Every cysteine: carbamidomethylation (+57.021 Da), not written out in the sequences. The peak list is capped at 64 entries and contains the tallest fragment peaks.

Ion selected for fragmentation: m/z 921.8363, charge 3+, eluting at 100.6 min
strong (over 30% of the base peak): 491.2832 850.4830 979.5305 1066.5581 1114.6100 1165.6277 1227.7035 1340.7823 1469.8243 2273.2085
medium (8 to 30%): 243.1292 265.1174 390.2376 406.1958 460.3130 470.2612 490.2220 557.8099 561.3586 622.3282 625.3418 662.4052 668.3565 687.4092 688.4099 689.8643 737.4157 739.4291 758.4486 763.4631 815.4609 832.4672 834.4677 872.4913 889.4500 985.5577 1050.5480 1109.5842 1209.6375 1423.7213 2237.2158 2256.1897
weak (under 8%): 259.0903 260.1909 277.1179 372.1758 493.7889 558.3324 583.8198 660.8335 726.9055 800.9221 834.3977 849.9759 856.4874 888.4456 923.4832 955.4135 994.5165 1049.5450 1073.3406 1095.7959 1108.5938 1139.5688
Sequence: IIYTPVAGGLEIIEEVSESTTTTVLK (almost certain)
Monoisotopic mass: 2762.4841 Da; Intensity explained: 71%; Backbone bonds with an ion: 19 of 25
Fragment assignments:
m/z 460.3130: y4
m/z 561.3586: y5
m/z 662.4052: y6
m/z 763.4631: y7
m/z 850.4830: y8
m/z 979.5305: y9
m/z 1066.5581: y10
m/z 1165.6277: y11
m/z 1423.7213: y13
m/z 2273.2085: y22
m/z 390.2376: b3
m/z 491.2832: b4
m/z 687.4092: b6
m/z 758.4486: b7
m/z 815.4609: b8
m/z 872.4913: b9
m/z 985.5577: b10
m/z 1114.6100: b11
m/z 1227.7035: b12
m/z 1340.7823: b13
m/z 1469.8243: b14
m/z 832.4672: y8-H2O
m/z 1049.5450: y10-NH3
m/z 994.5165: y19-H2O(2+)
m/z 2256.1897: y22-NH3
m/z 259.0903: internal-EE
m/z 265.1174: internal-YT
m/z 372.1758: internal-IEE

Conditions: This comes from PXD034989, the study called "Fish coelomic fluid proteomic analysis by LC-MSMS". Digestion: trypsin. Note that the instrument was timsTOF Pro.